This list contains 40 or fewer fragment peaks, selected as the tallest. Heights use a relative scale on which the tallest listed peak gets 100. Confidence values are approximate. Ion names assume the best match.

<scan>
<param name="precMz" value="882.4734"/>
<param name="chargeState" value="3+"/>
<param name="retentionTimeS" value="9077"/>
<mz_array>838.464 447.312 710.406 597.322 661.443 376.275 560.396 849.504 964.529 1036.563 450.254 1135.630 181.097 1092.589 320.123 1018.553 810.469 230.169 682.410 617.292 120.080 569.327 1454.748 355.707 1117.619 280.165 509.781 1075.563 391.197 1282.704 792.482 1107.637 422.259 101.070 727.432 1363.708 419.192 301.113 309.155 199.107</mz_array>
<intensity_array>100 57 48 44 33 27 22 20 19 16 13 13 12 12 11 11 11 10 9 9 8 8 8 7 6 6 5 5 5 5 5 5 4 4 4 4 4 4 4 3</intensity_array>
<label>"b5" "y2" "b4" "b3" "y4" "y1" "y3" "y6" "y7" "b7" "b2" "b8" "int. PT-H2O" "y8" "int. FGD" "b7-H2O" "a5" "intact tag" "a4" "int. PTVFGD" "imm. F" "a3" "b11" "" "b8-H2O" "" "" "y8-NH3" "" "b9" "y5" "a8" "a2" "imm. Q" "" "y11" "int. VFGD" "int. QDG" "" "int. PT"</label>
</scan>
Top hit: [TMT6plex]-GYFIQPTVFGDVQDGMTIAK[TMT6plex]
Confidence in the match: firm
Alternative assignments: nothing close
Mods: a TMT 6/10/11-plex tag on the N-terminus and a TMT 6/10/11-plex tag on K20
Chemical formula: C116[13C]8H191N25[15N]2O34S
Precursor error: +0.3 ppm
Intensity explained: 95%
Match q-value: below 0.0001
Organism: Felis catus
Observed mass: 2644.398 Da
Residues whose order the peaks leave open: G1-Y2, P6-T7, G10-D11

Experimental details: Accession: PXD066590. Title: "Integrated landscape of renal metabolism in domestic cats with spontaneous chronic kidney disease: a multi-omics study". The sample comes from Felis catus. Sample conditions: material: kidney cortex. Digestion was done with trypsin. The experiment used Orbitrap Fusion Lumos as its mass spectrometer.